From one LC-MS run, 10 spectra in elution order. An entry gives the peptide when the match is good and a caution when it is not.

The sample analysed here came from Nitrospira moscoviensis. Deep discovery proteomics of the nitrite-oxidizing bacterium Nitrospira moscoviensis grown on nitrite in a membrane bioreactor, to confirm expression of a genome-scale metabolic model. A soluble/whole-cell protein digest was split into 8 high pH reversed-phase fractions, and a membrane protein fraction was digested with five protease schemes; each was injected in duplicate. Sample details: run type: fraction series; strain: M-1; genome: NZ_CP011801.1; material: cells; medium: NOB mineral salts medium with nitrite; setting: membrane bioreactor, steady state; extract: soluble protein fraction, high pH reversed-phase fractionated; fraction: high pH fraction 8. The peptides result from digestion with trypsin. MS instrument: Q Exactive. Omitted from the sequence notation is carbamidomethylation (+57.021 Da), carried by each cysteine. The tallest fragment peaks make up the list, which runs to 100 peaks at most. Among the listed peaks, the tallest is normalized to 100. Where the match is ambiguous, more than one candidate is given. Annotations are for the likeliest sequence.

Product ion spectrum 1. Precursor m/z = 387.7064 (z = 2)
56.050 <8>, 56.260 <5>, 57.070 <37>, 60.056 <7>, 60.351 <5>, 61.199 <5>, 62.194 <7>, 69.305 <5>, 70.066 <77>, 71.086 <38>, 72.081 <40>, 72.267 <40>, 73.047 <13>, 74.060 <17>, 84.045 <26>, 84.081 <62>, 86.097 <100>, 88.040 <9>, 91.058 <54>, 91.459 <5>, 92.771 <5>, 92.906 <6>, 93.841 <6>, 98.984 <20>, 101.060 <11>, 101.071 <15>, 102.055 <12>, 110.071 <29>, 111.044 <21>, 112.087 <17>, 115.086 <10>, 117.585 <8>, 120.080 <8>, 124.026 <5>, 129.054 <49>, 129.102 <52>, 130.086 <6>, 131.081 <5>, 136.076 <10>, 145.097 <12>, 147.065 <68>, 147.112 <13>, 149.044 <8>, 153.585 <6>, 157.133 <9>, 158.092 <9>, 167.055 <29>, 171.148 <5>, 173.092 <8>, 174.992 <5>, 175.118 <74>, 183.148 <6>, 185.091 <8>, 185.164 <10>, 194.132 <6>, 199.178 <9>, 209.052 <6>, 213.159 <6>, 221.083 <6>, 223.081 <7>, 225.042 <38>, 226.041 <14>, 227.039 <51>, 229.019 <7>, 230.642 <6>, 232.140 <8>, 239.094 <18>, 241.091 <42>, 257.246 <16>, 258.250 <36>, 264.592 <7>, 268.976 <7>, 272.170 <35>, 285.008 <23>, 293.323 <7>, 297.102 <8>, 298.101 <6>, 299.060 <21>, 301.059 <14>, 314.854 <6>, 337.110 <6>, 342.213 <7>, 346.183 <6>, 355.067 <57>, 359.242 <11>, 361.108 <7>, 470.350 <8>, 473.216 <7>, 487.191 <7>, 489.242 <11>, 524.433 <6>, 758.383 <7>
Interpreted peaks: no ion series assigned
Matches: unassigned

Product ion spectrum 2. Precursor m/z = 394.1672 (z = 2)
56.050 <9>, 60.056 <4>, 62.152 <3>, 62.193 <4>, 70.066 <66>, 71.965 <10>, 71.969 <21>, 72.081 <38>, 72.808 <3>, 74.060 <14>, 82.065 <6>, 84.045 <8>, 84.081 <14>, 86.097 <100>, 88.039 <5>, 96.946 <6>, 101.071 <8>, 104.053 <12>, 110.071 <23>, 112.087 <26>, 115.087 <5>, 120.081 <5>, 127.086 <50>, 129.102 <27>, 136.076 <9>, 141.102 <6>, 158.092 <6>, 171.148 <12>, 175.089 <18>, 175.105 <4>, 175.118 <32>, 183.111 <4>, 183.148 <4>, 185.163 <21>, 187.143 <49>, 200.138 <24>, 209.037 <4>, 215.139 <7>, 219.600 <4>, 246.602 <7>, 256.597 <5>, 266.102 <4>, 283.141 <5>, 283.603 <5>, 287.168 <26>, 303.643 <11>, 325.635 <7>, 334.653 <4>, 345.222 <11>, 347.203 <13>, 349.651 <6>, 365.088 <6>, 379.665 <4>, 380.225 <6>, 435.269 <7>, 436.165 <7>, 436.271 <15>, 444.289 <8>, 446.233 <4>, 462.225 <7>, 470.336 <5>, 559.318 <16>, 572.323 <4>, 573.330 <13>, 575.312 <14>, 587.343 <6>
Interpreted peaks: no ion series assigned
Matches: unknown

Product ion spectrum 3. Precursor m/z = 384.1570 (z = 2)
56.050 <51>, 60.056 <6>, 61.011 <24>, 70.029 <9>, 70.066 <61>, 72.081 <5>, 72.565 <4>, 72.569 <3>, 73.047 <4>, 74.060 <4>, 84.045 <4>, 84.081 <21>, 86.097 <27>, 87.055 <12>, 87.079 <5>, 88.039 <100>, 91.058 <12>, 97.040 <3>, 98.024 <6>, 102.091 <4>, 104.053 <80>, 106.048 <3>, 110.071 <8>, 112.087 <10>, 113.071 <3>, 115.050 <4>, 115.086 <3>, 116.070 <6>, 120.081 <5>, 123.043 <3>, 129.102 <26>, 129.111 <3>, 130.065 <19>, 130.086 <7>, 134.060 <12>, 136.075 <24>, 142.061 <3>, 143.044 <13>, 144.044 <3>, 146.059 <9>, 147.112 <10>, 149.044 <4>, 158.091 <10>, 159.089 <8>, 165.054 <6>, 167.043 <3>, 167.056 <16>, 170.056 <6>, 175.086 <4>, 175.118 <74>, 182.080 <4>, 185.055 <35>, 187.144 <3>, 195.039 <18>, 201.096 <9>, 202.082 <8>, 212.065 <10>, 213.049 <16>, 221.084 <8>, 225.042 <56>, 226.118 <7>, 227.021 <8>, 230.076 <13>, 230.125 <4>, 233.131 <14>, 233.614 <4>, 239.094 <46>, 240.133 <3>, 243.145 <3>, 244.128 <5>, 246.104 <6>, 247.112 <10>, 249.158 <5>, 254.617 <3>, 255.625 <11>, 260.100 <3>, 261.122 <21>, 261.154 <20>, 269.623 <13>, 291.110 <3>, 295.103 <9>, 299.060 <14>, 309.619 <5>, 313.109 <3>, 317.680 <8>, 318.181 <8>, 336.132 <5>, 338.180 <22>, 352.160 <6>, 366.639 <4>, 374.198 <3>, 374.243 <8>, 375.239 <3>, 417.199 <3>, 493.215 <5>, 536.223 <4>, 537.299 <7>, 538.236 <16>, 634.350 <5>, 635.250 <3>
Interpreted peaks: no ion series assigned
Matches: no reliable match

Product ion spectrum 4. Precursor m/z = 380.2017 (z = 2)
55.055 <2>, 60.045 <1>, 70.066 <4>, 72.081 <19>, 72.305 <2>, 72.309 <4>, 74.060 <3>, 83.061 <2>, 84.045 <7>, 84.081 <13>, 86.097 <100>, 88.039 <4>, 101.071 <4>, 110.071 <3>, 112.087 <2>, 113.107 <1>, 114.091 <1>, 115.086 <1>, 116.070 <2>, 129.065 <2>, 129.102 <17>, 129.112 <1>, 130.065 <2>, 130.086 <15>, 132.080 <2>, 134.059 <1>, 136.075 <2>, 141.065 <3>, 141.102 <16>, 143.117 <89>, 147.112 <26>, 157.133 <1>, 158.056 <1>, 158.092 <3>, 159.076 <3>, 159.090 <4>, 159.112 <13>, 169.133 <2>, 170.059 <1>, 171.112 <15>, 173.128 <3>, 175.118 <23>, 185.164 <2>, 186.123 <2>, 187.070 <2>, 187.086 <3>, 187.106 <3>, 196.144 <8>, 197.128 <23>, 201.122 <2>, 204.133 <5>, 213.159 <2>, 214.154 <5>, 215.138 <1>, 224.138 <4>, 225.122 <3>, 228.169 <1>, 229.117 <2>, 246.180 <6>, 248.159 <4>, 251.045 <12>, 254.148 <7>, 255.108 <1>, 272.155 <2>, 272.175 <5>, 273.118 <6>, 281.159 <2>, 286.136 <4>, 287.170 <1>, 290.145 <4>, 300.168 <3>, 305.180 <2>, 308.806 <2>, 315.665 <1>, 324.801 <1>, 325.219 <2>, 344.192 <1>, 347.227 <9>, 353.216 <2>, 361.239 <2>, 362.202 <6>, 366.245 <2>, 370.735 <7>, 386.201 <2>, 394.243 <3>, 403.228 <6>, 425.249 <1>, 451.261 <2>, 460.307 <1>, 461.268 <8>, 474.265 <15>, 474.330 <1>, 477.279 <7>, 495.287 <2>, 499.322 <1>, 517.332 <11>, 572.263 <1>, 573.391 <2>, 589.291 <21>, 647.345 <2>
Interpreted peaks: 175.118 is y1 +R | 290.145 is y2 +D | 403.228 is y3 +L | 474.265 is y4 +A | 589.291 is y5 +D | 171.112 is b2 +GL | 286.136 is b3 +D | 158.092 is y1-NH3 | 273.118 is y2-NH3 | 386.201 is y3-NH3 | 572.263 is y5-NH3 | 143.117 is a2 | 159.076 is DA-CO internal | 187.070 is DA internal | 201.122 is LD-CO internal | 229.117 is LD internal | 86.097 is imm L/I | 88.039 is imm D | 112.087 is imm R-NH3 | 129.112 is imm R
Matches:
  GLDALDR (prob. 0.55)
  VADALDR (prob. 0.05)
Probably mixed in: LWVGTGK/2 at m/z 380.72, with 147.112 is y1 | 204.133 is y2 | 300.168 is b2 | 305.180 is y3 | 362.202 is y4 | 461.268 is y5 | 647.345 is y6

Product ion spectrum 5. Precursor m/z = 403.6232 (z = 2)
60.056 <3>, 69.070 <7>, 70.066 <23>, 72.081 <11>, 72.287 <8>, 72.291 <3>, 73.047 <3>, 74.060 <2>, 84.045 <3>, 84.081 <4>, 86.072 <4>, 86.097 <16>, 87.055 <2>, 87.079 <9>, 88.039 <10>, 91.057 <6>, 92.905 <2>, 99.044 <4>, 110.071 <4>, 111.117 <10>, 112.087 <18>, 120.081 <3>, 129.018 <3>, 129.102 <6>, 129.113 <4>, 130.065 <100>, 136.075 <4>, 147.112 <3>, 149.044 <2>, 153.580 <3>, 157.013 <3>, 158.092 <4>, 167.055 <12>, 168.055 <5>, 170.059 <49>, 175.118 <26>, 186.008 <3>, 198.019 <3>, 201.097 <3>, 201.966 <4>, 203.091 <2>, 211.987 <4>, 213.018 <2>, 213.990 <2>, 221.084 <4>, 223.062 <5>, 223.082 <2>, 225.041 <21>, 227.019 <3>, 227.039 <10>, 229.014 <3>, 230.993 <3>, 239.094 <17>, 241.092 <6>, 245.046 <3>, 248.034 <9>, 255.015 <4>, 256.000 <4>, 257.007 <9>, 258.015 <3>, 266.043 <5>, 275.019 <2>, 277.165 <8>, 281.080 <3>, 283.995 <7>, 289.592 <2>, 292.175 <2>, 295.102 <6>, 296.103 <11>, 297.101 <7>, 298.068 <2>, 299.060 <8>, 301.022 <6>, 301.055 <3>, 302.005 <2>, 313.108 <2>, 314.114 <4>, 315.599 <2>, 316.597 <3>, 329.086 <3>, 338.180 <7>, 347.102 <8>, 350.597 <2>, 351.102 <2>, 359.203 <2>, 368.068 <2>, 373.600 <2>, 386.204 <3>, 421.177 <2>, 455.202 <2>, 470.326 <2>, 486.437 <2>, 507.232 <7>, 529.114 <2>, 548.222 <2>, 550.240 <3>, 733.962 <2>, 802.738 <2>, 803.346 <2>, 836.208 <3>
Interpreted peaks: no ion series assigned
Matches: no confident match

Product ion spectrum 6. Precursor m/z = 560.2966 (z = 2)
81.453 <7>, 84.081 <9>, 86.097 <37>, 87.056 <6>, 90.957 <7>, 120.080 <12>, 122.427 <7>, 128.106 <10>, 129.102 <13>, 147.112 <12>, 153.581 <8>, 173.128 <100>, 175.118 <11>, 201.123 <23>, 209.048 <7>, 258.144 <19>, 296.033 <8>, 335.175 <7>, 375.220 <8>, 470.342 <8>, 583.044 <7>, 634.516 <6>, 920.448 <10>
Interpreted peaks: 147.112 is y1 +K | 375.220 is y3 +VE | 201.123 is b2 +SI | 258.144 is b3 +G | 129.102 is y1-H2O | 173.128 is a2 | 84.081 is imm K-NH3 | 86.097 is imm L/I
Matches:
  SIGASTDIVEK (prob. 0.65)

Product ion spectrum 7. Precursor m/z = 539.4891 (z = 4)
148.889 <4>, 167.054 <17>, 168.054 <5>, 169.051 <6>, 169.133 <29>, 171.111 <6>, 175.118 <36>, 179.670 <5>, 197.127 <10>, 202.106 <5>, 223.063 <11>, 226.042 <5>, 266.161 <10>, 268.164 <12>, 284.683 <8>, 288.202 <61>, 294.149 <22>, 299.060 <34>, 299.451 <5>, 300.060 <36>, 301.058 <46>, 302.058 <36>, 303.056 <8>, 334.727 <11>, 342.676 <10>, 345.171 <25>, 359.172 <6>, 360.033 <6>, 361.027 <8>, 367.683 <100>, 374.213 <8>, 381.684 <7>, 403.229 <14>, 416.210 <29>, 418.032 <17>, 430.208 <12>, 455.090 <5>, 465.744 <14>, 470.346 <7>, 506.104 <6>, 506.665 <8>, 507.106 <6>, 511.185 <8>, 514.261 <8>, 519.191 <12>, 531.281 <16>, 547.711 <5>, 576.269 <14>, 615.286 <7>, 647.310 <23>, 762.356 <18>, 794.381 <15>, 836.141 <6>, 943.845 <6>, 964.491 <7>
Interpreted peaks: no ion series assigned
Matches: no confident match

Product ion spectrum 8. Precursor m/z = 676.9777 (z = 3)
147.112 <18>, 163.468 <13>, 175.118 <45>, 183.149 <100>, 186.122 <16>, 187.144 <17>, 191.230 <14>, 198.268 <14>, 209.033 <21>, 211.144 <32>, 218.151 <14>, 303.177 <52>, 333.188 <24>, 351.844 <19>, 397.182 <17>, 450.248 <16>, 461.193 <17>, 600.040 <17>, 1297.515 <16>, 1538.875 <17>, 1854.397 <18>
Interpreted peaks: no ion series assigned
Matches: unknown

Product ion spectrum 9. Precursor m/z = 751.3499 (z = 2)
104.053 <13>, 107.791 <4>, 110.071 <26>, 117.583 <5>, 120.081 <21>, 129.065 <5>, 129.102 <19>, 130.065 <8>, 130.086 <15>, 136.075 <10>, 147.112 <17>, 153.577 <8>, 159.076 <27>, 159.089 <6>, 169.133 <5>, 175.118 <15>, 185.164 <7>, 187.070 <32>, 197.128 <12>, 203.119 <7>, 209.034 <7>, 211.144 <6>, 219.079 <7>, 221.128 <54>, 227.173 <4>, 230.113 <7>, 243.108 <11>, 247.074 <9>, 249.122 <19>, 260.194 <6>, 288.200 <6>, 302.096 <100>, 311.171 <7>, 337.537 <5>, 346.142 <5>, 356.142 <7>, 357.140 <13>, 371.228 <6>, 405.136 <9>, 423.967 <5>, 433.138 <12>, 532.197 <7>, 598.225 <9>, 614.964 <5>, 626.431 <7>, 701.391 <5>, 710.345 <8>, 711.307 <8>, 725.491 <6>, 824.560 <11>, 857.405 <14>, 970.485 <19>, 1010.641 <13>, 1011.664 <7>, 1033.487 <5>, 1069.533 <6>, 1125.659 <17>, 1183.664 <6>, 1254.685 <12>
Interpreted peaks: no ion series assigned
Matches: none found

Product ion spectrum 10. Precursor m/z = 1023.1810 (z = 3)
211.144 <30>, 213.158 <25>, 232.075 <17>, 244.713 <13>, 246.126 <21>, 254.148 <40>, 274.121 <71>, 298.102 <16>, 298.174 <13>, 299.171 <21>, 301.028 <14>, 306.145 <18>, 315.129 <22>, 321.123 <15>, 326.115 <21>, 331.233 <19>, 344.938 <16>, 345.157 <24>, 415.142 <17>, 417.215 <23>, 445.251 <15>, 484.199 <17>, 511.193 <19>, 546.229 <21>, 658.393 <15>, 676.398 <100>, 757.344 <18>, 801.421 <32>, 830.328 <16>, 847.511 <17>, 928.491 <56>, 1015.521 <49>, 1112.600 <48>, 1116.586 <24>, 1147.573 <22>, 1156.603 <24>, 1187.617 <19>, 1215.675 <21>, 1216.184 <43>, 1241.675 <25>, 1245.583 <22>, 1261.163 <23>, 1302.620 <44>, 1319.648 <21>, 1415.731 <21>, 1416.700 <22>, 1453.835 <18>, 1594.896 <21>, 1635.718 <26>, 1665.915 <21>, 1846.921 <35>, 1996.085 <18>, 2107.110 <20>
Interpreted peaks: no ion series assigned
Matches: no confident match